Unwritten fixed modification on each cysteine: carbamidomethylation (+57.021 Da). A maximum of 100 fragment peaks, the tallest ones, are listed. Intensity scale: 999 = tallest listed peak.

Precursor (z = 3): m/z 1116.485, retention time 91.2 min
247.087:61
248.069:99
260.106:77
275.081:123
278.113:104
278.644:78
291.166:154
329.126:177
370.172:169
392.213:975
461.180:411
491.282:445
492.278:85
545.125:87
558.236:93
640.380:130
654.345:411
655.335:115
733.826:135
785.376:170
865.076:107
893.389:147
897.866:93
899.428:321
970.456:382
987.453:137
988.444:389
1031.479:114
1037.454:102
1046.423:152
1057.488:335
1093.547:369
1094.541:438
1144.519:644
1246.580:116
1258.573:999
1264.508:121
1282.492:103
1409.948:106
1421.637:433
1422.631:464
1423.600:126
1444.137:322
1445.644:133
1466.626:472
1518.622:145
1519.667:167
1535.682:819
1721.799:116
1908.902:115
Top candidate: VSCNPQDQHTDAICSVNYNSSANMYVTGSK
Certainty: high, 99%
Modified residues: only the fixed ones | Formula: C136H211N41O52S3 | Cleavages seen: 17 of 29
Annotation: {"y3": 291.166, "y4": 392.213, "y5": 491.282, "y6": 654.345, "y7": 785.376, "y8": 899.428, "y9": 970.456, "y10": 1057.488, "y11": 1144.519, "y12": 1258.573, "y13": 1421.637, "y14": 1535.682, "y16": 1721.799, "y26(2+)": 1444.137, "b4": 461.180, "b5": 558.236, "b11": 1282.492, "b13": 1466.626, "b13(2+)": 733.826, "b3-H2O": 329.126, "b11-H2O": 1264.508, "b16-H2O(2+)": 897.866, "int. CN-CO": 247.087, "int. SC": 248.069, "int. CN": 275.081, "int. NY": 278.113, "y13 isotope": 1422.631}

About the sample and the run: organism=Homo sapiens. Peptides were fragmented with HCD.